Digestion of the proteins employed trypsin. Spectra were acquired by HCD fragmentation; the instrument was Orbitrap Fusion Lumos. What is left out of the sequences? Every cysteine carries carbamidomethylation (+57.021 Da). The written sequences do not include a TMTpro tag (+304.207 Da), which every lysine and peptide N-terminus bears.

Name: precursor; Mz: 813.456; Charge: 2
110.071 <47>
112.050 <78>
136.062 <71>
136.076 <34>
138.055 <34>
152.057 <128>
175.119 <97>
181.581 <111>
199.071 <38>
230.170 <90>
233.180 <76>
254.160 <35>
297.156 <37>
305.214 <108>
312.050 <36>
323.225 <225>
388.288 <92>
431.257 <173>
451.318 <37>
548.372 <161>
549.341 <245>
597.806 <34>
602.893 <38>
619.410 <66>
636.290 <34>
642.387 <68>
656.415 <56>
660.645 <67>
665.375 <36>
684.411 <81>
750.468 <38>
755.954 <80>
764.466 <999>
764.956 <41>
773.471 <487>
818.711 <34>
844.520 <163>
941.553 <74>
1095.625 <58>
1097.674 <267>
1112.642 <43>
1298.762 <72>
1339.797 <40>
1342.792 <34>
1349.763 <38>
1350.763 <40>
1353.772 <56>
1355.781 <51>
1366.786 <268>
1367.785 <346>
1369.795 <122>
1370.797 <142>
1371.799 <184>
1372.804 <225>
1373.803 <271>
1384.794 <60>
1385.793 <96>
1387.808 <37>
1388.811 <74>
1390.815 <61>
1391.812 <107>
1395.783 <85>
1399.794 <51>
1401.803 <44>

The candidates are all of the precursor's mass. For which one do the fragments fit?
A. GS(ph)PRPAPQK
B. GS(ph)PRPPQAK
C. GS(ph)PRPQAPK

C, GS(ph)PRPQAPK. Per candidate, the matched b and y ions number 4 for A, 4 for B and 6 for C.

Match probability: 99%
Assigned peaks: 764.466 [prec-H3PO4++], 1097.674 [y7], 549.341 [y7++], 431.257 [b2-H3PO4], 844.520 [y5], 548.372 [y2], 305.214 [whole tag], 684.411 [b4-H3PO4], 619.410 [y3], 297.156 [int. PQA], 451.318 [y1]